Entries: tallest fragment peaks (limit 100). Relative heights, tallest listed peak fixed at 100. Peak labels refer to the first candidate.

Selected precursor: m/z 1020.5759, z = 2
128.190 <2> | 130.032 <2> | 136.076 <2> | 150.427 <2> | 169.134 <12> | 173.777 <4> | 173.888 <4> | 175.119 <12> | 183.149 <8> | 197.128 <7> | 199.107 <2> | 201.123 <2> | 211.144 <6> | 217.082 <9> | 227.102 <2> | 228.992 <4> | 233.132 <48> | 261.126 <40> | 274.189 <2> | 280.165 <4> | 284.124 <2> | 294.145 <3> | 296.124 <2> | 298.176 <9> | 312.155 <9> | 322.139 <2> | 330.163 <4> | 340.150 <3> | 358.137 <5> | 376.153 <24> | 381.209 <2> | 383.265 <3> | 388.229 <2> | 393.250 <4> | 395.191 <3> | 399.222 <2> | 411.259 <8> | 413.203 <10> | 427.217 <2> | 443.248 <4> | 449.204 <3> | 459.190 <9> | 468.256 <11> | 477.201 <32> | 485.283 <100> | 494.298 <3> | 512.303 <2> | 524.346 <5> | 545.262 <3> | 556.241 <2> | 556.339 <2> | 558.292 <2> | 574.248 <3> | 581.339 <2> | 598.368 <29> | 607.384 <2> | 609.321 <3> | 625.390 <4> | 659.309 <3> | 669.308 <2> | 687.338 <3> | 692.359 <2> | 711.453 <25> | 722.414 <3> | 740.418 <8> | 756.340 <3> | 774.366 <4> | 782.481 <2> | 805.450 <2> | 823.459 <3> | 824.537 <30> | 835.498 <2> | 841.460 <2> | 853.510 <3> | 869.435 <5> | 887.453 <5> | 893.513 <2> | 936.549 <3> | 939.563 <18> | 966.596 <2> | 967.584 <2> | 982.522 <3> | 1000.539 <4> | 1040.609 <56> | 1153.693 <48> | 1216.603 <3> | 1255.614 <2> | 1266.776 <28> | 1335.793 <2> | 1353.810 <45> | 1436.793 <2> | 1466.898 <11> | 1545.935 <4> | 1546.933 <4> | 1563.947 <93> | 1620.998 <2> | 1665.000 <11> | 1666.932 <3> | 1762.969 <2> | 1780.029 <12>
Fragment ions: 485.283 y4, 1563.947 y14, 1040.609 y9, 1153.693 y10, 233.132 a2, 1353.810 y12, 261.126 b2, 477.201 b4, 824.537 y7, 598.368 y5, 1266.776 y11, 711.453 y6, 376.153 b3, 939.563 y8, 1780.029 y16, 175.119 y1, 1665.000 y15, 468.256 y4-NH3, 1466.898 y13, 413.203 b4-CH4SO, 217.082 int. DT, 459.190 b4-H2O, 298.176 int. PLS, 312.155 b3-CH4SO, 411.259 int. PLSL, 183.149 int. PL-CO, 197.128 b2-CH4SO, 211.144 int. PL, 887.453 b8, 524.346 int. PLSLI, 869.435 b8-H2O, 280.165 int. PLS-H2O, 443.248 int. LITD, 330.163 int. LDT, 625.390 int. PLSLIT, 1546.933 y14-NH3, 1000.539 b9, 774.366 b7, 1545.935 y14-H2O, 823.459 b8-CH4SO, 687.338 b6, 449.204 a4, 574.248 b5, 1216.603 b11, 982.522 b9-H2O, 274.189 y2, 556.241 b5-H2O, 782.481 y14²⁺, 388.229 y3, 1335.793 y12-H2O, 201.123 int. LS, 199.107 int. TP, 581.339 y5-NH3, 399.222 int. TPLS, 427.217 int. LDTP
Top candidate: M[Oxidation]LDTPLSLITDILLPNVR
Confidence: near certain
Theoretical neutral mass: 2039.1337 Da | Share of listed intensity explained: 86% | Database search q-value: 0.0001 | Neutral mass: 2039.137 Da | Residues whose order the peaks leave open: M1-L2

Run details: Experimental condition: organism: Metallosphaera javensis; material: whole cells; treatment: none (host monoculture). The proteins had been digested by trypsin. Instrument: Orbitrap Exploris 480; fragmentation: HCD.